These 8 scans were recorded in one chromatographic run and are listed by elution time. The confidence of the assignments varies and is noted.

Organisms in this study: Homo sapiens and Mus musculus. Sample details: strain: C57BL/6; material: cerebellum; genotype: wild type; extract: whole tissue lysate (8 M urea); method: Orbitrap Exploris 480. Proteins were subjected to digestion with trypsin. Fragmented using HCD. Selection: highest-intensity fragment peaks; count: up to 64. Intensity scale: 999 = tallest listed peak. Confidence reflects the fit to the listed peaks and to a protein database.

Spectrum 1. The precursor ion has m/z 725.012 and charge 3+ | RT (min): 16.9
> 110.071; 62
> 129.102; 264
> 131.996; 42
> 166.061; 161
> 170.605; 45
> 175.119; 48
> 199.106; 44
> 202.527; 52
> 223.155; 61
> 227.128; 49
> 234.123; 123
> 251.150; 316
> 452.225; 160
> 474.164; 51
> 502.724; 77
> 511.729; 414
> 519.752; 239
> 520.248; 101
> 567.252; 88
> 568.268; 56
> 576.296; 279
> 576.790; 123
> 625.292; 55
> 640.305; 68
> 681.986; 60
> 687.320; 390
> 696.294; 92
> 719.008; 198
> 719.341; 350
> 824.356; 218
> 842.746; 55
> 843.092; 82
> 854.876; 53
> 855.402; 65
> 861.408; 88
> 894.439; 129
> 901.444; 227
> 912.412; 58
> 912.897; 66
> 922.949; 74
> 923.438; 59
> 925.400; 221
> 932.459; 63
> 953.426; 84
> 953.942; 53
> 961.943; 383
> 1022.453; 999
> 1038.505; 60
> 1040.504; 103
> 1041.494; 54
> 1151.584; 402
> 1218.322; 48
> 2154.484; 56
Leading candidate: IHVDRGSEEKPTQEN[Deamidated]NYR - 99%
Theoretical neutral mass: 2172.0196 Da
Protein match: Sodium-dependent phosphate transporter 2 (Slc20a2, Q80UP8)
Organism: Mus musculus
Measured neutral mass: 2172.014 Da
Residues whose order the peaks leave open: D4-E8, E9-K10, N16-Y17
What each peak is:
> 110.071; 62 <Imm-H>
> 129.102; 264 <?>
> 131.996; 42 <?>
> 166.061; 161 <?>
> 170.605; 45 <?>
> 175.119; 48 <y1>
> 199.106; 44 <int PT>
> 202.527; 52 <?>
> 223.155; 61 <a2>
> 227.128; 49 <?>
> 234.123; 123 <?>
> 251.150; 316 <b2>
> 452.225; 160 <y3>
> 474.164; 51 <?>
> 502.724; 77 <y8-H2O(2+)>
> 511.729; 414 <y8(2+)>
> 519.752; 239 <?>
> 520.248; 101 <?>
> 567.252; 88 <y4>
> 568.268; 56 <?>
> 576.296; 279 <b10(2+)>
> 576.790; 123 <?>
> 625.292; 55 <?>
> 640.305; 68 <y10(2+)>
> 681.986; 60 <?>
> 687.320; 390 <y17(3+)>
> 696.294; 92 <y5>
> 719.008; 198 <parent-H2O(3+)>
> 719.341; 350 <parent-NH3(3+)>
> 824.356; 218 <y6>
> 842.746; 55 <?>
> 843.092; 82 <?>
> 854.876; 53 <?>
> 855.402; 65 <?>
> 861.408; 88 <b15(2+)>
> 894.439; 129 <b8>
> 901.444; 227 <?>
> 912.412; 58 <y15(2+)>
> 912.897; 66 <?>
> 922.949; 74 <?>
> 923.438; 59 <?>
> 925.400; 221 <y7>
> 932.459; 63 <?>
> 953.426; 84 <y16-NH3(2+)>
> 953.942; 53 <?>
> 961.943; 383 <y16(2+)>
> 1022.453; 999 <y8>
> 1038.505; 60 <?>
> 1040.504; 103 <?>
> 1041.494; 54 <?>
> 1151.584; 402 <b10>
> 1218.322; 48 <?>
> 2154.484; 56 <?>

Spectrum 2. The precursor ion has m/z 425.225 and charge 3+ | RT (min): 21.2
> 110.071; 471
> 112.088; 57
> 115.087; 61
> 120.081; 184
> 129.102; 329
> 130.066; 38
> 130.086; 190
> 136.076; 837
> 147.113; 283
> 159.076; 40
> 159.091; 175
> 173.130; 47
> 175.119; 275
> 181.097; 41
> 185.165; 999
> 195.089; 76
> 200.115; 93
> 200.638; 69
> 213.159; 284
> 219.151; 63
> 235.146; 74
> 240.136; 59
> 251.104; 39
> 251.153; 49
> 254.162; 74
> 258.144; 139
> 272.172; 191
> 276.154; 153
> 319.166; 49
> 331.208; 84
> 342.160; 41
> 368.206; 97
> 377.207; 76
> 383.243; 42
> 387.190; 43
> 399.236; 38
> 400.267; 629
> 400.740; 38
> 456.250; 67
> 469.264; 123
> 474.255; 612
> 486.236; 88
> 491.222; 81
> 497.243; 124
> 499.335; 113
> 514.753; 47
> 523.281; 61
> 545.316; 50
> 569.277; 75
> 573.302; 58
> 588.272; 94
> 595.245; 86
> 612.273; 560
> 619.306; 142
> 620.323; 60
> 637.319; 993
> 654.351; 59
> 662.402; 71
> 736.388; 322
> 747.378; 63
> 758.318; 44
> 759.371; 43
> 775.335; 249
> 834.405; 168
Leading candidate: [Carbamyl]-RPAEDYVPRK - 70%
Measured neutral mass: 1272.653 Da
What each peak is:
> 110.071; 471 <?>
> 112.088; 57 <Imm-R-NH3>
> 115.087; 61 <?>
> 120.081; 184 <?>
> 129.102; 329 <y1-H2O>
> 130.066; 38 <?>
> 130.086; 190 <y1-NH3>
> 136.076; 837 <Imm-Y>
> 147.113; 283 <y1>
> 159.076; 40 <?>
> 159.091; 175 <?>
> 173.130; 47 <?>
> 175.119; 275 <?>
> 181.097; 41 <?>
> 185.165; 999 <?>
> 195.089; 76 <?>
> 200.115; 93 <b1>
> 200.638; 69 <y3(2+)>
> 213.159; 284 <?>
> 219.151; 63 <?>
> 235.146; 74 <?>
> 240.136; 59 <?>
> 251.104; 39 <?>
> 251.153; 49 <?>
> 254.162; 74 <?>
> 258.144; 139 <?>
> 272.172; 191 <?>
> 276.154; 153 <?>
> 319.166; 49 <?>
> 331.208; 84 <?>
> 342.160; 41 <?>
> 368.206; 97 <b3>
> 377.207; 76 <?>
> 383.243; 42 <y3-NH3>
> 387.190; 43 <?>
> 399.236; 38 <?>
> 400.267; 629 <y3>
> 400.740; 38 <?>
> 456.250; 67 <?>
> 469.264; 123 <?>
> 474.255; 612 <?>
> 486.236; 88 <b8(2+)>
> 491.222; 81 <?>
> 497.243; 124 <b4>
> 499.335; 113 <y4>
> 514.753; 47 <?>
> 523.281; 61 <?>
> 545.316; 50 <?>
> 569.277; 75 <?>
> 573.302; 58 <?>
> 588.272; 94 <?>
> 595.245; 86 <b5-NH3>
> 612.273; 560 <b5>
> 619.306; 142 <?>
> 620.323; 60 <?>
> 637.319; 993 <?>
> 654.351; 59 <?>
> 662.402; 71 <y5>
> 736.388; 322 <?>
> 747.378; 63 <?>
> 758.318; 44 <b6-NH3>
> 759.371; 43 <?>
> 775.335; 249 <b6>
> 834.405; 168 <?>

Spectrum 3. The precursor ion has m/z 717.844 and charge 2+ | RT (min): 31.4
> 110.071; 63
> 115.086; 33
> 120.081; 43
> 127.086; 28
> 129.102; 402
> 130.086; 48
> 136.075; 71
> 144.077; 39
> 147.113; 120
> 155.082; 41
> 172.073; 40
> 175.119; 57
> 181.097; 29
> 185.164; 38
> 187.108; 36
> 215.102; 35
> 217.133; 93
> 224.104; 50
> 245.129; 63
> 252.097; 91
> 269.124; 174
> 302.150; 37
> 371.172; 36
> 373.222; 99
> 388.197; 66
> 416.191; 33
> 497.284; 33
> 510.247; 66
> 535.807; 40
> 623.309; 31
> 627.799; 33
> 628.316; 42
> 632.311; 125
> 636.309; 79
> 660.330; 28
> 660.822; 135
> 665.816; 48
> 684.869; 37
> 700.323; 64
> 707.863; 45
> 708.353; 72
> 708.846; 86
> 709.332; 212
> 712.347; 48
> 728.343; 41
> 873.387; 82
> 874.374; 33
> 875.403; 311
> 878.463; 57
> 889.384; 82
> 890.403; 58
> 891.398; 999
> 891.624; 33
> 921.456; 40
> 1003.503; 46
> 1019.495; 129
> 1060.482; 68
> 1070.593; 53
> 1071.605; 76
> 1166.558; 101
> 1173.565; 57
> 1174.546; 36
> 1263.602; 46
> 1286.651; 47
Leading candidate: NGPFKP[Oxidation]NYYRY - 70%
Measured neutral mass: 1433.673 Da
What each peak is:
> 110.071; 63 <?>
> 115.086; 33 <?>
> 120.081; 43 <Imm-F>
> 127.086; 28 <int GP-CO>
> 129.102; 402 <?>
> 130.086; 48 <?>
> 136.075; 71 <Imm-Y>
> 144.077; 39 <a2>
> 147.113; 120 <?>
> 155.082; 41 <int GP>
> 172.073; 40 <b2>
> 175.119; 57 <?>
> 181.097; 29 <?>
> 185.164; 38 <?>
> 187.108; 36 <?>
> 215.102; 35 <?>
> 217.133; 93 <int PF-CO>
> 224.104; 50 <?>
> 245.129; 63 <int PF>
> 252.097; 91 <b3-NH3>
> 269.124; 174 <b3>
> 302.150; 37 <int GPF>
> 371.172; 36 <?>
> 373.222; 99 <int PFK>
> 388.197; 66 <a4>
> 416.191; 33 <b4>
> 497.284; 33 <?>
> 510.247; 66 <y7(2+)>
> 535.807; 40 <?>
> 623.309; 31 <?>
> 627.799; 33 <?>
> 628.316; 42 <?>
> 632.311; 125 <y9(2+)>
> 636.309; 79 <?>
> 660.330; 28 <?>
> 660.822; 135 <y10(2+)>
> 665.816; 48 <?>
> 684.869; 37 <?>
> 700.323; 64 <?>
> 707.863; 45 <?>
> 708.353; 72 <?>
> 708.846; 86 <parent-H2O(2+)>
> 709.332; 212 <parent-NH3(2+)>
> 712.347; 48 <?>
> 728.343; 41 <?>
> 873.387; 82 <?>
> 874.374; 33 <y6-NH3>
> 875.403; 311 <?>
> 878.463; 57 <?>
> 889.384; 82 <?>
> 890.403; 58 <?>
> 891.398; 999 <y6>
> 891.624; 33 <?>
> 921.456; 40 <?>
> 1003.503; 46 <?>
> 1019.495; 129 <y7>
> 1060.482; 68 <?>
> 1070.593; 53 <?>
> 1071.605; 76 <?>
> 1166.558; 101 <y8>
> 1173.565; 57 <?>
> 1174.546; 36 <?>
> 1263.602; 46 <y9>
> 1286.651; 47 <?>

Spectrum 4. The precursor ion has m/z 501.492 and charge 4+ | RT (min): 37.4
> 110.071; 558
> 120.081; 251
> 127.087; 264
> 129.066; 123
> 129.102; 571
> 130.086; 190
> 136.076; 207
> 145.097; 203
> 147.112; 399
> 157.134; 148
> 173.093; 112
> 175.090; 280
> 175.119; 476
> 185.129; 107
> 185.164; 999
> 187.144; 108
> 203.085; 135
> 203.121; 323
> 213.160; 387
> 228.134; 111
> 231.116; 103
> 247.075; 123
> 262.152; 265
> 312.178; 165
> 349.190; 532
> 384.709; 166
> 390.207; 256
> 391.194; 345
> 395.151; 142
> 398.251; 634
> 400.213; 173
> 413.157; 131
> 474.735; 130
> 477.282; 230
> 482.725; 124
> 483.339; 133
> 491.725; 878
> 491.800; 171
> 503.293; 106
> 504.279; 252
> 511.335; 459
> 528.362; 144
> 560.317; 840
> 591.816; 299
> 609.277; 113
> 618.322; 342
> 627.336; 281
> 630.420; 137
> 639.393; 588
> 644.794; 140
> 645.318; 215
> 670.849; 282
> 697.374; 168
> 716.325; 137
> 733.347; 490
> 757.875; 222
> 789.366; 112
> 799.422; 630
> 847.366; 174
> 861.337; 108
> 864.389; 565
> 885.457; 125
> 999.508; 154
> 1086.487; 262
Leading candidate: MVQSGGCSANDFREVFKK - 90%
Theoretical neutral mass: 2001.9401 Da
Measured neutral mass: 2001.939 Da
Residues whose order the peaks leave open: M1-V2, Q3-C7, N10-D11, F12-K17
What each peak is:
> 110.071; 558 <?>
> 120.081; 251 <Imm-F>
> 127.087; 264 <?>
> 129.066; 123 <?>
> 129.102; 571 <y1-H2O>
> 130.086; 190 <y1-NH3>
> 136.076; 207 <?>
> 145.097; 203 <?>
> 147.112; 399 <y1>
> 157.134; 148 <?>
> 173.093; 112 <?>
> 175.090; 280 <?>
> 175.119; 476 <?>
> 185.129; 107 <?>
> 185.164; 999 <?>
> 187.144; 108 <?>
> 203.085; 135 <?>
> 203.121; 323 <a2>
> 213.160; 387 <?>
> 228.134; 111 <?>
> 231.116; 103 <b2>
> 247.075; 123 <?>
> 262.152; 265 <?>
> 312.178; 165 <?>
> 349.190; 532 <?>
> 384.709; 166 <?>
> 390.207; 256 <?>
> 391.194; 345 <?>
> 395.151; 142 <?>
> 398.251; 634 <?>
> 400.213; 173 <?>
> 413.157; 131 <?>
> 474.735; 130 <?>
> 477.282; 230 <y7(2+)>
> 482.725; 124 <?>
> 483.339; 133 <?>
> 491.725; 878 <?>
> 491.800; 171 <?>
> 503.293; 106 <?>
> 504.279; 252 <?>
> 511.335; 459 <?>
> 528.362; 144 <?>
> 560.317; 840 <?>
> 591.816; 299 <y9(2+)>
> 609.277; 113 <?>
> 618.322; 342 <?>
> 627.336; 281 <y10(2+)>
> 630.420; 137 <?>
> 639.393; 588 <?>
> 644.794; 140 <?>
> 645.318; 215 <?>
> 670.849; 282 <y11(2+)>
> 697.374; 168 <?>
> 716.325; 137 <?>
> 733.347; 490 <?>
> 757.875; 222 <?>
> 789.366; 112 <?>
> 799.422; 630 <?>
> 847.366; 174 <?>
> 861.337; 108 <?>
> 864.389; 565 <?>
> 885.457; 125 <?>
> 999.508; 154 <?>
> 1086.487; 262 <?>

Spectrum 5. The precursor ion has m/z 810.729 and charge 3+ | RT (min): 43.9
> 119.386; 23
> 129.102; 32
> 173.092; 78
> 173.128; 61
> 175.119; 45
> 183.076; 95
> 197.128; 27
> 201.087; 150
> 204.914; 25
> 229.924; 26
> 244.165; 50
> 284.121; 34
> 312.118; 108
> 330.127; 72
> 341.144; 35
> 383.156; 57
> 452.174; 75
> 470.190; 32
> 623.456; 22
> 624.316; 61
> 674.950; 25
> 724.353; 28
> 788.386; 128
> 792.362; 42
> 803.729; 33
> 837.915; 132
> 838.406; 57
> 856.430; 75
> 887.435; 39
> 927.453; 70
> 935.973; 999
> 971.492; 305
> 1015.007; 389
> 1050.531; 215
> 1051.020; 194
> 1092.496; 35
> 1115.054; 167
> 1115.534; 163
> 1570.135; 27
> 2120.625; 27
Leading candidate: EAEASAPVVQEESSINRAAWER isolated at M+1 - 90%
Theoretical neutral mass: 2428.1619 Da
Protein match: PHD finger protein 24 (Phf24, Q80TL4)
Organism: Mus musculus
Measured neutral mass: 2429.165 Da (M+1 peak)
Residues whose order the peaks leave open: E1-A2, E11-E21
What each peak is:
> 119.386; 23 <?>
> 129.102; 32 <?>
> 173.092; 78 <a2>
> 173.128; 61 <?>
> 175.119; 45 <y1>
> 183.076; 95 <b2-H2O>
> 197.128; 27 <int PV>
> 201.087; 150 <b2>
> 204.914; 25 <?>
> 229.924; 26 <?>
> 244.165; 50 <?>
> 284.121; 34 <?>
> 312.118; 108 <b3-H2O>
> 330.127; 72 <b3>
> 341.144; 35 <?>
> 383.156; 57 <b4-H2O>
> 452.174; 75 <?>
> 470.190; 32 <b5-H2O>
> 623.456; 22 <?>
> 624.316; 61 <?>
> 674.950; 25 <?>
> 724.353; 28 <y12(2+)>
> 788.386; 128 <y13(2+)>
> 792.362; 42 <?>
> 803.729; 33 <?>
> 837.915; 132 <y14(2+)>
> 838.406; 57 <?>
> 856.430; 75 <?>
> 887.435; 39 <y15(2+)>
> 927.453; 70 <y16-NH3(2+)>
> 935.973; 999 <y16(2+)>
> 971.492; 305 <y17(2+)>
> 1015.007; 389 <y18(2+)>
> 1050.531; 215 <y19(2+)>
> 1051.020; 194 <?>
> 1092.496; 35 <?>
> 1115.054; 167 <y20(2+)>
> 1115.534; 163 <?>
> 1570.135; 27 <?>
> 2120.625; 27 <?>

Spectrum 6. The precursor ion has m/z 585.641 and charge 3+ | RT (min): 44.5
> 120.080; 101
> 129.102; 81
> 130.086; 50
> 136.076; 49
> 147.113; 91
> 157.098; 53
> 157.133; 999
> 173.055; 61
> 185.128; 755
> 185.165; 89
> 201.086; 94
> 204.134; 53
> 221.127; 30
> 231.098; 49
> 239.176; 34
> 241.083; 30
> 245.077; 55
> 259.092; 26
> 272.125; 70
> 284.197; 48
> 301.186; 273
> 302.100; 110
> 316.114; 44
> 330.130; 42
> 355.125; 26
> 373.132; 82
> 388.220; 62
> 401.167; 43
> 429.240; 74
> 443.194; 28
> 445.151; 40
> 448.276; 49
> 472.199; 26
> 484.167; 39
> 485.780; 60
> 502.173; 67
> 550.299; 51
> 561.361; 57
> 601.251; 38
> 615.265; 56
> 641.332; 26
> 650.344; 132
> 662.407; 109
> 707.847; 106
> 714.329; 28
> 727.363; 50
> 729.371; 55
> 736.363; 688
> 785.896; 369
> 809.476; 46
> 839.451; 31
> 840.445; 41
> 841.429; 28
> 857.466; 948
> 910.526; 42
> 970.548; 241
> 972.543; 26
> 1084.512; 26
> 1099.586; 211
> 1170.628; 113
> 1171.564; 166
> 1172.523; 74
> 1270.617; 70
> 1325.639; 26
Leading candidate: ALVGDEAELPCRISPGK - 99%
Theoretical neutral mass: 1753.9033 Da
Protein match: Myelin-oligodendrocyte glycoprotein (Mog, Q61885)
Organism: Mus musculus
Measured neutral mass: 1753.901 Da
Residues whose order the peaks leave open: A1-L2, P10-I13
What each peak is:
> 120.080; 101 <?>
> 129.102; 81 <y1-H2O>
> 130.086; 50 <y1-NH3>
> 136.076; 49 <?>
> 147.113; 91 <y1>
> 157.098; 53 <int VG>
> 157.133; 999 <a2>
> 173.055; 61 <int GD>
> 185.128; 755 <b2>
> 185.165; 89 <?>
> 201.086; 94 <int EA>
> 204.134; 53 <y2>
> 221.127; 30 <?>
> 231.098; 49 <?>
> 239.176; 34 <?>
> 241.083; 30 <?>
> 245.077; 55 <int DE>
> 259.092; 26 <?>
> 272.125; 70 <int VGD>
> 284.197; 48 <b3>
> 301.186; 273 <y3>
> 302.100; 110 <int GDE>
> 316.114; 44 <int DEA>
> 330.130; 42 <int EAE>
> 355.125; 26 <?>
> 373.132; 82 <int GDEA>
> 388.220; 62 <y4>
> 401.167; 43 <int VGDE>
> 429.240; 74 <y8(2+)>
> 443.194; 28 <int ELPC>
> 445.151; 40 <?>
> 448.276; 49 <?>
> 472.199; 26 <?>
> 484.167; 39 <?>
> 485.780; 60 <y9(2+)>
> 502.173; 67 <?>
> 550.299; 51 <y10(2+)>
> 561.361; 57 <?>
> 601.251; 38 <?>
> 615.265; 56 <?>
> 641.332; 26 <y12-H2O(2+)>
> 650.344; 132 <y12(2+)>
> 662.407; 109 <?>
> 707.847; 106 <y13(2+)>
> 714.329; 28 <?>
> 727.363; 50 <y14-H2O(2+)>
> 729.371; 55 <?>
> 736.363; 688 <y14(2+)>
> 785.896; 369 <y15(2+)>
> 809.476; 46 <?>
> 839.451; 31 <y8-H2O>
> 840.445; 41 <y8-NH3>
> 841.429; 28 <?>
> 857.466; 948 <y8>
> 910.526; 42 <?>
> 970.548; 241 <y9>
> 972.543; 26 <?>
> 1084.512; 26 <?>
> 1099.586; 211 <y10>
> 1170.628; 113 <y11>
> 1171.564; 166 <?>
> 1172.523; 74 <?>
> 1270.617; 70 <?>
> 1325.639; 26 <?>

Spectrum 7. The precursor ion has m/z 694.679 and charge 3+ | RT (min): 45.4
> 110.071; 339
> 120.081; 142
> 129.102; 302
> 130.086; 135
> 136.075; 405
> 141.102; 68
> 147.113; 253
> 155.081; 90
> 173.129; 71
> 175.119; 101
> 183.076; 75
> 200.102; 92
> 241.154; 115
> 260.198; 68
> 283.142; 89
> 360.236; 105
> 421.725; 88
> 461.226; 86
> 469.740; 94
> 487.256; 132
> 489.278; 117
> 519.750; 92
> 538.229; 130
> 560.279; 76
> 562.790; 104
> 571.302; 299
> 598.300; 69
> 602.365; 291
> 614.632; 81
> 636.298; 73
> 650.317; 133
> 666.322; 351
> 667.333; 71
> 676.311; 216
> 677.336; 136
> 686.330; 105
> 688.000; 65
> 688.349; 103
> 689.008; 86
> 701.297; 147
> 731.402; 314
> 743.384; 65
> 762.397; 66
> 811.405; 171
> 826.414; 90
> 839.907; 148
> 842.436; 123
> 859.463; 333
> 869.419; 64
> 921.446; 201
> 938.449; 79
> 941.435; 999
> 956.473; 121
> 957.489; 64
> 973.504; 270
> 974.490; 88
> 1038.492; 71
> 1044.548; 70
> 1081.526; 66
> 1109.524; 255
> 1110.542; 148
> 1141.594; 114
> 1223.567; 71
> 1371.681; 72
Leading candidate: [Formyl]-IVYGHLDDPANQEIERGK - 85%
Theoretical neutral mass: 2081.0178 Da
Protein match: Aconitate hydratase, mitochondrial (Aco2, Q99KI0)
Organism: Mus musculus
Measured neutral mass: 2081.015 Da
Residues whose order the peaks leave open: I1-V2, R16-G17
What each peak is:
> 110.071; 339 <Imm-H>
> 120.081; 142 <?>
> 129.102; 302 <y1-H2O>
> 130.086; 135 <y1-NH3>
> 136.075; 405 <Imm-Y>
> 141.102; 68 <?>
> 147.113; 253 <y1>
> 155.081; 90 <?>
> 173.129; 71 <?>
> 175.119; 101 <?>
> 183.076; 75 <?>
> 200.102; 92 <?>
> 241.154; 115 <b2>
> 260.198; 68 <?>
> 283.142; 89 <int PAN>
> 360.236; 105 <y3>
> 421.725; 88 <y7-NH3(2+)>
> 461.226; 86 <?>
> 469.740; 94 <?>
> 487.256; 132 <y8(2+)>
> 489.278; 117 <y4>
> 519.750; 92 <b9(2+)>
> 538.229; 130 <?>
> 560.279; 76 <y15(3+)>
> 562.790; 104 <y10-NH3(2+)>
> 571.302; 299 <y10(2+)>
> 598.300; 69 <b5>
> 602.365; 291 <y5>
> 614.632; 81 <y16(3+)>
> 636.298; 73 <?>
> 650.317; 133 <?>
> 666.322; 351 <?>
> 667.333; 71 <?>
> 676.311; 216 <b12(2+)>
> 677.336; 136 <?>
> 686.330; 105 <y12(2+)>
> 688.000; 65 <?>
> 688.349; 103 <?>
> 689.008; 86 <parent-NH3(3+)>
> 701.297; 147 <?>
> 731.402; 314 <y6>
> 743.384; 65 <?>
> 762.397; 66 <?>
> 811.405; 171 <y14(2+)>
> 826.414; 90 <b7>
> 839.907; 148 <y15(2+)>
> 842.436; 123 <y7-NH3>
> 859.463; 333 <y7>
> 869.419; 64 <?>
> 921.446; 201 <y16(2+)>
> 938.449; 79 <?>
> 941.435; 999 <b8>
> 956.473; 121 <y8-NH3>
> 957.489; 64 <?>
> 973.504; 270 <y8>
> 974.490; 88 <?>
> 1038.492; 71 <b9>
> 1044.548; 70 <y9>
> 1081.526; 66 <a10>
> 1109.524; 255 <b10>
> 1110.542; 148 <?>
> 1141.594; 114 <y10>
> 1223.567; 71 <b11>
> 1371.681; 72 <?>

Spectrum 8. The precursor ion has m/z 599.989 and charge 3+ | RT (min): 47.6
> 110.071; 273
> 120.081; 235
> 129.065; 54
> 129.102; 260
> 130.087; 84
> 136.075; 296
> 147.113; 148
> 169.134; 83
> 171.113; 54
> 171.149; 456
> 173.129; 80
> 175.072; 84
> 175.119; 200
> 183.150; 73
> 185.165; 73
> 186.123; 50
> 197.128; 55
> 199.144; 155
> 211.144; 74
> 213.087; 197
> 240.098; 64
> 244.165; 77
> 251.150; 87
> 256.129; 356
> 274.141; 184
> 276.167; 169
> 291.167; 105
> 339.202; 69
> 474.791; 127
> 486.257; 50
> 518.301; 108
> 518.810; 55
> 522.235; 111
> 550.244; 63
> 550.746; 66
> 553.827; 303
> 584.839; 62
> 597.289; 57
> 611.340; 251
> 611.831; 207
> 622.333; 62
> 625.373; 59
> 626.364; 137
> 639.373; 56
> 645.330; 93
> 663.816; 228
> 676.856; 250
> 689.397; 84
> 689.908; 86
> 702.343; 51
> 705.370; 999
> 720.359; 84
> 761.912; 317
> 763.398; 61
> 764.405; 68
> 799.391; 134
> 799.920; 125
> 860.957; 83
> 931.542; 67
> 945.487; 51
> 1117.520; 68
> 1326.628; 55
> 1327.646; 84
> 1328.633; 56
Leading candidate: SSVLGMDASPVIPRPGGR isolated at M+2 - 99%
Theoretical neutral mass: 1794.9411 Da
Protein match: Exophilin-5 (Exph5, Q0VAV2)
Organism: Mus musculus
Measured neutral mass: 1796.945 Da (M+2 peak)
Residues whose order the peaks leave open: P10-I12, P13-G17
What each peak is:
> 110.071; 273 <?>
> 120.081; 235 <?>
> 129.065; 54 <?>
> 129.102; 260 <?>
> 130.087; 84 <?>
> 136.075; 296 <?>
> 147.113; 148 <?>
> 169.134; 83 <?>
> 171.113; 54 <?>
> 171.149; 456 <?>
> 173.129; 80 <?>
> 175.072; 84 <b2>
> 175.119; 200 <y1>
> 183.150; 73 <?>
> 185.165; 73 <?>
> 186.123; 50 <?>
> 197.128; 55 <?>
> 199.144; 155 <?>
> 211.144; 74 <?>
> 213.087; 197 <?>
> 240.098; 64 <?>
> 244.165; 77 <?>
> 251.150; 87 <?>
> 256.129; 356 <b3-H2O>
> 274.141; 184 <b3>
> 276.167; 169 <?>
> 291.167; 105 <?>
> 339.202; 69 <?>
> 474.791; 127 <y9(2+)>
> 486.257; 50 <?>
> 518.301; 108 <y10(2+)>
> 518.810; 55 <?>
> 522.235; 111 <?>
> 550.244; 63 <?>
> 550.746; 66 <?>
> 553.827; 303 <y11(2+)>
> 584.839; 62 <?>
> 597.289; 57 <?>
> 611.340; 251 <y12(2+)>
> 611.831; 207 <?>
> 622.333; 62 <y6-NH3>
> 625.373; 59 <?>
> 626.364; 137 <?>
> 639.373; 56 <y6>
> 645.330; 93 <?>
> 663.816; 228 <?>
> 676.856; 250 <y13(2+)>
> 689.397; 84 <?>
> 689.908; 86 <?>
> 702.343; 51 <?>
> 705.370; 999 <y14(2+)>
> 720.359; 84 <?>
> 761.912; 317 <y15(2+)>
> 763.398; 61 <?>
> 764.405; 68 <?>
> 799.391; 134 <?>
> 799.920; 125 <?>
> 860.957; 83 <?>
> 931.542; 67 <y9-NH3>
> 945.487; 51 <?>
> 1117.520; 68 <?>
> 1326.628; 55 <?>
> 1327.646; 84 <?>
> 1328.633; 56 <?>